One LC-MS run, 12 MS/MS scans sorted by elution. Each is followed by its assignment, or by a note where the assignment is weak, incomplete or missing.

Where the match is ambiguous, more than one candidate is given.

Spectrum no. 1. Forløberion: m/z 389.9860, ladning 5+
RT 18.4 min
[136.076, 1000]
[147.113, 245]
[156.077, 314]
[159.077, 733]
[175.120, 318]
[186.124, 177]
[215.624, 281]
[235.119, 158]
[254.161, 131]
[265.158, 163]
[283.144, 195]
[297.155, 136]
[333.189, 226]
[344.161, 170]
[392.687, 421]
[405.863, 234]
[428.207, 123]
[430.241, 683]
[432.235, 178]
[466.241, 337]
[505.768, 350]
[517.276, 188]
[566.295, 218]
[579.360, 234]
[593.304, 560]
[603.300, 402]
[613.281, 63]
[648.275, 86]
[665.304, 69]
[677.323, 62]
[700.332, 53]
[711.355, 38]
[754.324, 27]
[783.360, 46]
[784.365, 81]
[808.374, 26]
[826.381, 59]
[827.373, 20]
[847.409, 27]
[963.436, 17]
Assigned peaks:
y1 +R	175.12
y3 +AS	333.19
y4 +P	430.24
y4++	215.62
y5 +S	517.28
y7 +GH	711.36
y8 +D	826.38
y9 +H	963.44
y8-H2O	808.37
a2	159.08
int. PRPD	466.24
int. PRPDH	603.30
Possible identities:
* DAPRPDHPPHDGHSPASR [fairly high, 90%]
Modified residues: none | Error: -0.2 ppm | Protein's organism: Mus musculus | Neutral mass: 1944.894 Da

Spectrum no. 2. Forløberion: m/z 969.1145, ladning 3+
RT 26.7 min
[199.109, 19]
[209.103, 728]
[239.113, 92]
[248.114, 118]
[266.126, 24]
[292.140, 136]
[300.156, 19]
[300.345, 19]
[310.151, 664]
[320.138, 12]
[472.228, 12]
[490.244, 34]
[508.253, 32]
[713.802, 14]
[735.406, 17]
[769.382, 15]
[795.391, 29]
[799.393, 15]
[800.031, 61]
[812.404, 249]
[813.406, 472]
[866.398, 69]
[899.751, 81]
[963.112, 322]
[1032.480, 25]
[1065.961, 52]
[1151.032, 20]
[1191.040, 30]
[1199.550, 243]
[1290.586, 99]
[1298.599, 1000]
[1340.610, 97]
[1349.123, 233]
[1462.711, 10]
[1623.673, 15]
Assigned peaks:
y23	1623.67
y27++	1065.96
y29++ +GI	1151.03
y30++ +P	1199.55
y32++ +PT	1298.60
y33++ +T	1349.12
y33+++	899.75
b2 +AH	209.10
b3 +T	310.15
b5 +PT	508.25
y30-NH3++	1191.04
y33-NH3++	1340.61
b3-H2O	292.14
b5-H2O	490.24
b14-H2O	1462.71
p-H2O+++	963.11
int. TP	199.11
int. HT	239.11
int. TPT	300.16
Possible identities:
* AHTPTPGIYMGRPTHSGGGGGGGGGGGGGGGGGGR [low, 60%]
* none of these [low, 40%]
Neutral mass: 2904.322 Da

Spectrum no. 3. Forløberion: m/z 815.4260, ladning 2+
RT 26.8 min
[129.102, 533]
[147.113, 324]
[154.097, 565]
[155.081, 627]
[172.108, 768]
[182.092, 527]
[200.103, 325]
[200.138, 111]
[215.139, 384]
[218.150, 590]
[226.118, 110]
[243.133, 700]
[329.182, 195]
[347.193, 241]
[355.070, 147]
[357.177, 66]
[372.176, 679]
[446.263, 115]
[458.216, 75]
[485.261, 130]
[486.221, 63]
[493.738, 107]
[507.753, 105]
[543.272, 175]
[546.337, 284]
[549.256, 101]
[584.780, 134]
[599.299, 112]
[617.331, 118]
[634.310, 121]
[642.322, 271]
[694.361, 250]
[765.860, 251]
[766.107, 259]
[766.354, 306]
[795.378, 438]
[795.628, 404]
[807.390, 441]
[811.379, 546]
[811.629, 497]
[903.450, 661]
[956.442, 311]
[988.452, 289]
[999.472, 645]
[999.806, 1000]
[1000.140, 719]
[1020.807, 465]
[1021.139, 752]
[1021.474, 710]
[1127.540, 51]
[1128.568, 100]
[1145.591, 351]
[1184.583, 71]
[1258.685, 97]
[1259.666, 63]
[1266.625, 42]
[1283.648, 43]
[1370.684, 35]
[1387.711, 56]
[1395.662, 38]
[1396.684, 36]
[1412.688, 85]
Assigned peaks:
y1 +K	147.11
y2 +A	218.15
y3 +E	347.19
y4 +V	446.26
y6 +GN	617.33
y9 +TAN	903.45
y11 +NK	1145.59
y12 +L	1258.69
y13 +E	1387.71
y13++	694.36
b2 +IE	243.13
b3 +E	372.18
b4 +L	485.26
b5 +N	599.30
b11	1184.58
b12 +V	1283.65
b12++	642.32
b13 +E	1412.69
y1-H2O	129.10
y2-H2O	200.14
y3-H2O	329.18
y5-NH3	543.27
y7-H2O++	357.18
y11-NH3	1128.57
y13-NH3	1370.68
b12-NH3	1266.63
b13-NH3	1395.66
a2	215.14
int. EELN	486.22
Possible identities:
* IEELNKTANGNVEAK [high, 99%]
Modified residues: none | Error: +0.3 ppm | Neutral mass: 1628.837 Da

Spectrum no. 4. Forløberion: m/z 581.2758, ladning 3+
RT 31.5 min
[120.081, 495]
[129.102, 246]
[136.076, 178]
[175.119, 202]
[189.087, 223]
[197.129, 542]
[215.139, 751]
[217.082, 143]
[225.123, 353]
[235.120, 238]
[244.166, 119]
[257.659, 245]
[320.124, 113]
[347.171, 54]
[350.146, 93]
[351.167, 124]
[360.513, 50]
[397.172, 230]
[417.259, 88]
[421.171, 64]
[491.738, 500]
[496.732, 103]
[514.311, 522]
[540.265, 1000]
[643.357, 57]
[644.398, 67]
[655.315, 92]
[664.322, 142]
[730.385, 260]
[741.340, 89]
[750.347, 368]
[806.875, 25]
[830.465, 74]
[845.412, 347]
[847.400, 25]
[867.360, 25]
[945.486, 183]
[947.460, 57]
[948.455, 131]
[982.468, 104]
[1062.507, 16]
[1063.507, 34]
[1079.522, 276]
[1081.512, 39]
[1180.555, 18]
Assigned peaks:
y1 +R	175.12
y4 +GKG	417.26
y5 +P	514.31
y5++	257.66
y6 +E	643.36
y7 +S	730.39
y8 +D	845.41
y9 +H	982.47
y9++	491.74
y10 +P	1079.52
y10++	540.27
y12++ +FT	664.32
y14++ +GD	750.35
y12-H2O++	655.32
y14-H2O++	741.34
b2-H2O	225.12
b4-H2O	397.17
a2	215.14
int. SE-CO	189.09
int. SE	217.08
int. PH	235.12
int. GDF	320.12
int. PHD	350.15
int. GDFT	421.17
F immonium	120.08
Possible identities:
* ELGDFTPHDSEPGKGR [high, 99%]
Modified residues: none | Error: -0.7 ppm | Protein's organism: Mus musculus | Neutral mass: 1740.806 Da

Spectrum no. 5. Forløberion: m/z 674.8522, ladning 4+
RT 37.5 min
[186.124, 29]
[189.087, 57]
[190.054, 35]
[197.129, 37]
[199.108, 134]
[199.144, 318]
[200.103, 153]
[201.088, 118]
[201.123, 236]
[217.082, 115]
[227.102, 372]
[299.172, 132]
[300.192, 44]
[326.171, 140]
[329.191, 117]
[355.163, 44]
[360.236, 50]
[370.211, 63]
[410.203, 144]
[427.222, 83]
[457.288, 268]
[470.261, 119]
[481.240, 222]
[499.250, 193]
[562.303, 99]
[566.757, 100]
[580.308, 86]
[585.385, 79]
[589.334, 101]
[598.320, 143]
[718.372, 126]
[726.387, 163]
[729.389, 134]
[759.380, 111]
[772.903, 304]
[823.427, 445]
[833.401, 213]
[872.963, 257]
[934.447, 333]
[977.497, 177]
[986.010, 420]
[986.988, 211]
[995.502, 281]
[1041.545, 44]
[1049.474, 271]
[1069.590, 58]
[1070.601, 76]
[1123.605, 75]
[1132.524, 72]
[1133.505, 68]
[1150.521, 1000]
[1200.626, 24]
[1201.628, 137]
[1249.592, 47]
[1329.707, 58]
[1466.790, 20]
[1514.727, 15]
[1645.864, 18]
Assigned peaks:
y3 +GRK	360.24
y4 +P	457.29
y5 +K	585.39
y12	1329.71
y13++ +Q	729.39
y14++ +S	772.90
y15 +T	1645.86
y16++ +V	872.96
y18++ +PE	986.01
b5	499.25
b6 +V	598.32
b7 +Q	726.39
b8 +P	823.43
y18-NH3++	977.50
b4-H2O	410.20
b5-H2O	481.24
b6-H2O	580.31
a2	201.12
int. TS	189.09
int. PE-CO	199.11
int. AQ	200.10
int. PE	227.10
int. VAQ	299.17
int. PEV	326.17
int. QPE	355.16
int. VAQA	370.21
int. PEVT	427.22
Possible identities:
* EVAQAVQPEVTSQGTNITEEKPGRK [high, 99%]
Modified residues: none | Error: +0.7 ppm | Protein's organism: Mus musculus | Neutral mass: 2695.380 Da
Likely also present: VVTDTDETELAR [z=2] - b2 199.14, b3 300.19, y5 589.33, y6 718.37, y7 833.40, y8 934.45, y9 1049.47, y10 1150.52, y11 1249.59

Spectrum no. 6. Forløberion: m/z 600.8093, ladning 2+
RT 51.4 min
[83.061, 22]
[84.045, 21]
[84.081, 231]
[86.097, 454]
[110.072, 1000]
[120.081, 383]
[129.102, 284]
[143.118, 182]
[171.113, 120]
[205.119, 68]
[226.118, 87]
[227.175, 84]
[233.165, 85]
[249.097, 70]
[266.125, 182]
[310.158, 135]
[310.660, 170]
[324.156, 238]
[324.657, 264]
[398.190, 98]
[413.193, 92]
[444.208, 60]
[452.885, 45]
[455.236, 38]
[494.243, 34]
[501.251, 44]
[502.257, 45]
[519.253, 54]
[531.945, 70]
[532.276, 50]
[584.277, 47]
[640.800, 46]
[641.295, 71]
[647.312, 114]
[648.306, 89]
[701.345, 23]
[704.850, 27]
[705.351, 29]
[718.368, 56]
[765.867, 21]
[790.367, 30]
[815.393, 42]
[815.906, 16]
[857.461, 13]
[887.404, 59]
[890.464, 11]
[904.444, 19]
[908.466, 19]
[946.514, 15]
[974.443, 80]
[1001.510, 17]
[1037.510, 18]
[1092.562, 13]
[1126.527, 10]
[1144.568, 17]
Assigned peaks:
y4	532.28
y6 +EE	790.37
y7 +P	887.40
y7++	444.21
y8 +S	974.44
b2 +IL	227.18
E-H2O immonium	84.05
L/I immonium	86.10
Possible identities:
* ILSPEELEDR [fairly high, 90%]
Modified residues: none | Error: +0.6 ppm | Protein's organism: Mus musculus | Neutral mass: 1199.604 Da

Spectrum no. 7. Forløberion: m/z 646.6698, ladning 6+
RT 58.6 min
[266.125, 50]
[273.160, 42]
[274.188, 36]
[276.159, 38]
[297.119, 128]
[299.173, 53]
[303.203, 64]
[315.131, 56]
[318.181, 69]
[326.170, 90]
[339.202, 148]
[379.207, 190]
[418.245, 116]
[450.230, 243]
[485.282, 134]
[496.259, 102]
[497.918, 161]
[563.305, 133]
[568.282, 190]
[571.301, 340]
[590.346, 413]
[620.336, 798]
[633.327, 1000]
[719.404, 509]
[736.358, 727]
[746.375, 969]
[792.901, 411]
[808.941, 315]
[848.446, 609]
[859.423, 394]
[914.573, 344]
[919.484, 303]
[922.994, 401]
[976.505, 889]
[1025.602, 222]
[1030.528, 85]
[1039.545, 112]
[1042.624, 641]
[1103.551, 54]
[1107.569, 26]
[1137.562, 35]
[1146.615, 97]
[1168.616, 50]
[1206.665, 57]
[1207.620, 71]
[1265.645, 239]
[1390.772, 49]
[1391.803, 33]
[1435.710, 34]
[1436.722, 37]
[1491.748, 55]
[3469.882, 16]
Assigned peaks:
y2 +EK	276.16
y8	1039.55
y10 +PE	1265.65
y10++	633.33
y12 +PE	1491.75
y12++	746.38
y12+++	497.92
y14++ +PE	859.42
b13	1390.77
b15++ +PE	808.94
b17++ +VE	922.99
b10-NH3	1042.62
int. PVE	326.17
Possible identities:
* ALPKPVEKVPVCEPEVELAEPEPEPELEHVREEK [fairly high, 90%]
Modified residues: none | Error: +1.1 ppm | Protein's organism: Mus musculus | Neutral mass: 3873.975 Da

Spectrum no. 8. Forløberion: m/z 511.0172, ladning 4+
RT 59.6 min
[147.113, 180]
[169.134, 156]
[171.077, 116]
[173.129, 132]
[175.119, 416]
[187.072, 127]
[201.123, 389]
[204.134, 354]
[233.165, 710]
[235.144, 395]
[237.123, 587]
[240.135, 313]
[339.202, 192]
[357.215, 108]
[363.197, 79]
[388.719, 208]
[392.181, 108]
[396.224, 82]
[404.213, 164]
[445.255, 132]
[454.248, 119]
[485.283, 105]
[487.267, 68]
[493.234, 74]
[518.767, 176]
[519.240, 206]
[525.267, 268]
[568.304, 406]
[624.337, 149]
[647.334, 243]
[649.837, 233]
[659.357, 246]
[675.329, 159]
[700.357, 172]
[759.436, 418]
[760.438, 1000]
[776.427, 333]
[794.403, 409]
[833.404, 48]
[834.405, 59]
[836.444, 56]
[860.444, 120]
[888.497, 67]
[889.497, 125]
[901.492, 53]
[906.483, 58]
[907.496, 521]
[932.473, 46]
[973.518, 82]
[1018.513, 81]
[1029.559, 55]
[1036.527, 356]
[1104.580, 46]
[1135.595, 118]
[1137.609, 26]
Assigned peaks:
y1 +K	147.11
y2 +G	204.13
y4 +AE	404.21
y5 +D	519.24
y6 +K	647.33
y7 +F	794.40
y8 +L	907.50
y8++	454.25
y9 +E	1036.53
y9++	518.77
y10 +V	1135.60
y10++	568.30
y11++ +Y	649.84
y12++ +T	700.36
b3 +EKV	357.22
b11++	624.34
y9-H2O	1018.51
y15-NH3++	834.41
b2-H2O	240.14
b3-H2O	339.20
b4-H2O	396.22
b5-H2O	525.27
b7-H2O++	363.20
int. VT-CO	173.13
int. GE	187.07
int. VT	201.12
int. YVE	392.18
Possible identities:
* EKVGEVTYVELFKDAEGK [high, 99%]
Modified residues: none | Error: -0.9 ppm | Protein's organism: Mus musculus | Neutral mass: 2040.040 Da

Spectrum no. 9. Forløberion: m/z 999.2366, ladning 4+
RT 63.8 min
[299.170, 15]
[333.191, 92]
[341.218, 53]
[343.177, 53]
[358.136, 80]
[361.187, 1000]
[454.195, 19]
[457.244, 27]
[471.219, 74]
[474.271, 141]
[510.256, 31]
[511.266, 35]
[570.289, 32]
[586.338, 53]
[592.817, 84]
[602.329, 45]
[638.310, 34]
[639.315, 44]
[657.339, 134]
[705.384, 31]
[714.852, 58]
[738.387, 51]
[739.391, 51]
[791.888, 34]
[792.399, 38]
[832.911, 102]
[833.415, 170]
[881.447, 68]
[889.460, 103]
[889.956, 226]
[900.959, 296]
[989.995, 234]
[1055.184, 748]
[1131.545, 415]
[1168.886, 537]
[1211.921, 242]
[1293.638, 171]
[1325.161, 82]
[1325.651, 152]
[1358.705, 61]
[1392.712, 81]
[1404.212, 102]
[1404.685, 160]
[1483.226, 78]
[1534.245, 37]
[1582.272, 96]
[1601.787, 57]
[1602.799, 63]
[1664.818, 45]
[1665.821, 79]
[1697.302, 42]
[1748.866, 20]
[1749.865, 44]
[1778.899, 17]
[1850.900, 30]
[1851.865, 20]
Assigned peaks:
y3 +TGR	333.19
y8	881.45
y10++ +FR	592.82
y11++ +E	657.34
y12++ +D	714.85
y15++ +PFK	900.96
y23++	1325.16
y27++	1483.23
y29++ +PT	1582.27
y29+++	1055.18
y32+++ +GGD	1131.55
y34+++ +IQ	1211.92
b3 +NFV	361.19
b4 +I	474.27
b5 +Q	602.33
b3-H2O	343.18
b4-NH3	457.24
int. IQG	299.17
int. VIQ	341.22
int. QGGD	358.14
Possible identities:
* NFVIQGGDPTGTGTGGESFWGKPFKDEFRPNLSHTGR [fairly high, 90%]
Modified residues: none | Error: -0.5 ppm | Protein's organism: Mus musculus | Neutral mass: 3992.917 Da

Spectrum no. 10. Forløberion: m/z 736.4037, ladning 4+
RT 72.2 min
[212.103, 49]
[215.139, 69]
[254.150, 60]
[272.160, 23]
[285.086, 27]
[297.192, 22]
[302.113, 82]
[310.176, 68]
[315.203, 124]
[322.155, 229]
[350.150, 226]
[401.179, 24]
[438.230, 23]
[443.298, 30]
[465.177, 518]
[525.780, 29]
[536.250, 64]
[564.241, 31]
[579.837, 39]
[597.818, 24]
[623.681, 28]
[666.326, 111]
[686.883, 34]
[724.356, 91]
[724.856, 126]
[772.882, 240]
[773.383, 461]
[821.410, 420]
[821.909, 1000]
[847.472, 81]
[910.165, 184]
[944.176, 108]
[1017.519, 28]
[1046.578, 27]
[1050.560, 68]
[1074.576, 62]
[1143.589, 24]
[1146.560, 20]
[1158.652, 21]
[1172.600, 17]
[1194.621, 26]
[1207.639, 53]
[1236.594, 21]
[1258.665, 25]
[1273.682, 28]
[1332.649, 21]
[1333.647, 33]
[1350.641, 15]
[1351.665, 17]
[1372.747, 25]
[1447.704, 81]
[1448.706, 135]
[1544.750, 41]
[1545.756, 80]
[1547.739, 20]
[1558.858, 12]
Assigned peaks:
y3 +PAK	315.20
y4 +K	443.30
y10++	579.84
y11 +D	1273.68
y12++ +V	686.88
y14 +SV	1558.86
y17+++ +PNV	623.68
y23+++	847.47
y25+++ +GM	910.17
b2 +LT	215.14
b3 +G	272.16
b10	1074.58
y3-H2O	297.19
b3-H2O	254.15
a10	1046.58
Possible identities:
* LTGMAFRVPTPNVSVVDLTCRLEKPAK [fairly high, 90%]
Modified residues: none | Error: -0.8 ppm | Neutral mass: 2941.586 Da
Likely also present: YWDVPPPGFEHITPMQYK [z=3] - y2 310.18, b2 350.15, b3 465.18, b4 564.24, y5 666.33, y8 1017.52, y9 1146.56, y12 1447.70, y13 1544.75

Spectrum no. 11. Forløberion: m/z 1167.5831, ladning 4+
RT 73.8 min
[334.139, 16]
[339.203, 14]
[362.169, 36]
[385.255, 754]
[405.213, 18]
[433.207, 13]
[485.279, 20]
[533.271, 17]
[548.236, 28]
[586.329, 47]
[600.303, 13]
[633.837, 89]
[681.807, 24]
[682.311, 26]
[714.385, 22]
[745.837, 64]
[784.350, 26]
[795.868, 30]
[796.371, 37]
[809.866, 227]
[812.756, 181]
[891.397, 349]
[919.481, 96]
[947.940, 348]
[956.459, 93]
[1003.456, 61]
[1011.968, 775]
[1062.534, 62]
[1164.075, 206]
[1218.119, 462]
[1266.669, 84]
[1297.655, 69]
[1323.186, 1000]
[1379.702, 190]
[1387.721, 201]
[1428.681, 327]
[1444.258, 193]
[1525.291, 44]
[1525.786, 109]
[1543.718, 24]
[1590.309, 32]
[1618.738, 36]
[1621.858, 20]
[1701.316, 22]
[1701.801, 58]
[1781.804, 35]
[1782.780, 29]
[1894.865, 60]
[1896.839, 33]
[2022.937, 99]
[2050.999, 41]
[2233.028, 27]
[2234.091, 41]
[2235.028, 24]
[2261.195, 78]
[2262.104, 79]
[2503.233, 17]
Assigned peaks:
y3 +PLR	385.26
y11	1266.67
y11++	633.84
y18++	1062.53
y21++ +PLT	1218.12
y23++ +PL	1323.19
y26++ +YLQ	1525.29
b3 +VDF	362.17
b4 +A	433.21
b5 +D	548.24
b11++	681.81
b12++ +Q	745.84
b13 +Q	1618.74
b13++	809.87
b14 +Y	1781.80
b14++	891.40
b15 +L	1894.87
b15++	947.94
b16 +Q	2022.94
b16++	1011.97
b28++	1701.32
b16-NH3++	1003.46
a4	405.21
int. DFA	334.14
int. LQP	339.20
int. QQYL	533.27
b11++ isotope	682.31
y26++ isotope	1525.79
Possible identities:
* VDFADTEHRYQQQYLQPLPLTHYELVTDTFGHRAPDPLR [fairly high, 90%]
Modified residues: none | Error: +0.9 ppm | Protein's organism: Mus musculus | Neutral mass: 4666.303 Da

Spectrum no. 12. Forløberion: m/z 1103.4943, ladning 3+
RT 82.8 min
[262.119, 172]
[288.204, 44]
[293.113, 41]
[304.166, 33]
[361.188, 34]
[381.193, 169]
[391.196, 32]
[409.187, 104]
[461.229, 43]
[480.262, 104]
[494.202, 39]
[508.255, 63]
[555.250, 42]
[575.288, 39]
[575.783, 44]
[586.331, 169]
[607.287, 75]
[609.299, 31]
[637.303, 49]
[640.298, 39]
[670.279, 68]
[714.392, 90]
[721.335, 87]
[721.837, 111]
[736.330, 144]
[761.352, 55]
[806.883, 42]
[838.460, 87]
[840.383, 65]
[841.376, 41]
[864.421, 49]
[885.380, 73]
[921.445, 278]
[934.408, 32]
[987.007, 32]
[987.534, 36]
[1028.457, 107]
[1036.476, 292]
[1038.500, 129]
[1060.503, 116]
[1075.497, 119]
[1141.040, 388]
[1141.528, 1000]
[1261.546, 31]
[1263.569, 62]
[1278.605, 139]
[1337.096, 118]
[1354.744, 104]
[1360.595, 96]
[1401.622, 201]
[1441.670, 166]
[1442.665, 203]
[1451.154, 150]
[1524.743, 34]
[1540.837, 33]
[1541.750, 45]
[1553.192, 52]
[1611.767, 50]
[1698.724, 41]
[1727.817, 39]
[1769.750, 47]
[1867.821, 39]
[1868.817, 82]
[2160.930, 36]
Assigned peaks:
y2 +ER	304.17
y3 +S	391.20
y4 +C	494.20
y5 +L	607.29
y6 +E	736.33
y7 +K	864.42
y8 +G	921.45
y8++	461.23
y9 +D	1036.48
y10++ +L	575.29
y11 +E	1278.61
y12 +Y	1441.67
y12++	721.34
y14 +AV	1611.77
y20++	1141.04
b3 +GFG	262.12
b4 +F	409.19
b5 +V	508.26
b6 +E	637.30
b9 +FED	1028.46
b17	1867.82
b17++	934.41
b11-H2O	1263.57
b26-NH3++	1451.15
a4	381.19
a5	480.26
int. YE	293.11
int. PRDAD	555.25
int. PRDADD	670.28
y12++ isotope	721.84
y12 isotope	1442.67
b17 isotope	1868.82
Possible identities:
* GFGFVEFEDPRDADDAVYELDGKELCSER [high, 99%]
Modified residues: none | Error: -0.1 ppm | Protein's organism: Mus musculus | Neutral mass: 3307.461 Da

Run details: Source organism: Mus musculus. Sample conditions: material: nuclear extract; extract: GFP-trap immunoprecipitate. Proteolytic enzyme: trypsin. Acquisition details: instrument Q Exactive HF-X, fragmentation HCD.